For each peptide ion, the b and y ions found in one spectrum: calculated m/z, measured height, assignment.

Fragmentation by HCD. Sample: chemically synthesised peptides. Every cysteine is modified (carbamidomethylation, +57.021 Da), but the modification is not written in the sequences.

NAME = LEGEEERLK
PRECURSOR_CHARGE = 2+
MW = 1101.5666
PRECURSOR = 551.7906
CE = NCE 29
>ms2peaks
147.113 ... 9 [y1]
243.134 ... 43 [b2]
260.197 ... 2 [y2]
300.155 ... 4 [b3]
416.298 ... 5 [y3]
429.198 ... 3 [b4]
430.727 ... 30 [y7++]
495.249 ... 26 [y8++]
545.341 ... 7 [y4]
674.383 ... 13 [y5]
803.426 ... 6 [y6]
843.384 ... 6 [b7]
860.447 ... 100 [y7]
956.468 ... 6 [b8]
989.490 ... 22 [y8]

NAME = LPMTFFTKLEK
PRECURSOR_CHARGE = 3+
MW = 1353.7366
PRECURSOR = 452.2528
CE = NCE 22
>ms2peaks
147.113 ... 4 [y1]
211.144 ... 16 [b2]
389.239 ... 1 [y3]
456.763 ... 2 [y7++]
507.287 ... 10 [y8++]
572.807 ... 34 [y9++]
618.382 ... 2 [y5]
621.334 ... 100 [y10++]
765.451 ... 4 [y6]
912.519 ... 2 [y7]
1013.567 ... 6 [y8]

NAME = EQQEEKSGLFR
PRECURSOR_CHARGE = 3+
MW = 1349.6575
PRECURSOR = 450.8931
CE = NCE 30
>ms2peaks
175.119 ... 22 [y1]
218.139 ... 3 [y3++]
246.650 ... 1 [y4++]
258.108 ... 5 [b2]
290.166 ... 3 [y5++]
322.187 ... 47 [y2]
435.271 ... 23 [y3]
492.293 ... 64 [y4]
579.325 ... 100 [y5]
772.347 ... 8 [b6]
916.401 ... 2 [b8]

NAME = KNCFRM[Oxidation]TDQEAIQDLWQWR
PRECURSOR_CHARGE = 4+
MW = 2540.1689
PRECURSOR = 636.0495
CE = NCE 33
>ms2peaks
175.119 ... 52 [y1]
245.132 ... 3 [y3++]
338.172 ... 7 [y4++]
361.198 ... 26 [y2]
442.857 ... 4 [b10+++]
477.718 ... 2 [b7++]
489.257 ... 56 [y3]
535.231 ... 15 [b8++]
585.259 ... 3 [b14+++]
599.261 ... 24 [b9++]
663.782 ... 61 [b10++]
675.336 ... 100 [y4]
699.300 ... 95 [b11++]
706.345 ... 5 [b5]
755.842 ... 30 [b12++]
788.420 ... 25 [y5]
819.872 ... 5 [b13++]
877.385 ... 28 [b14++]
903.447 ... 40 [y6]
1031.506 ... 18 [y7]
1069.455 ... 5 [b8]

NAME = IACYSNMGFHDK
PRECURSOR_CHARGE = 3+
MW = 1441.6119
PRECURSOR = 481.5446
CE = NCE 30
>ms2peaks
147.113 ... 69 [y1]
185.128 ... 52 [b2]
262.140 ... 24 [y2]
302.148 ... 5 [y5++]
345.159 ... 17 [b3]
399.199 ... 33 [y3]
468.206 ... 8 [y8++]
549.737 ... 25 [y9++]
603.289 ... 87 [y5]
629.753 ... 51 [y10++]
665.271 ... 19 [y11++]
734.329 ... 41 [y6]
848.372 ... 28 [y7]
935.404 ... 100 [y8]
1098.467 ... 59 [y9]

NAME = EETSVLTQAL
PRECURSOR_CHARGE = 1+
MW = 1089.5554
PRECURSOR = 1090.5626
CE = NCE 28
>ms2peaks
132.102 ... 11 [y1]
259.092 ... 30 [b2]
331.198 ... 39 [y3]
360.140 ... 41 [b3]
432.245 ... 52 [y4]
447.172 ... 30 [b4]
545.329 ... 61 [y5]
546.241 ... 100 [b5]
644.398 ... 13 [y6]
659.325 ... 83 [b6]
760.372 ... 41 [b7]
888.431 ... 41 [b8]
959.468 ... 89 [b9]

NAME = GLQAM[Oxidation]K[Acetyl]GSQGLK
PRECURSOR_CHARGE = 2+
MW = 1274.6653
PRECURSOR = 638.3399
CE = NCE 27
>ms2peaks
147.113 ... 18 [y1]
171.113 ... 29 [b2]
260.197 ... 10 [y2]
299.171 ... 60 [b3]
317.218 ... 24 [y3]
370.208 ... 20 [b4]
445.277 ... 9 [y4]
453.739 ... 8 [y8++]
489.258 ... 13 [y9++]
517.244 ... 10 [b5]
532.309 ... 12 [y5]
553.287 ... 62 [y10++]
589.330 ... 56 [y6]
687.349 ... 11 [b6]
759.436 ... 36 [y7]
906.471 ... 43 [y8]
977.508 ... 100 [y9]
1105.567 ... 11 [y10]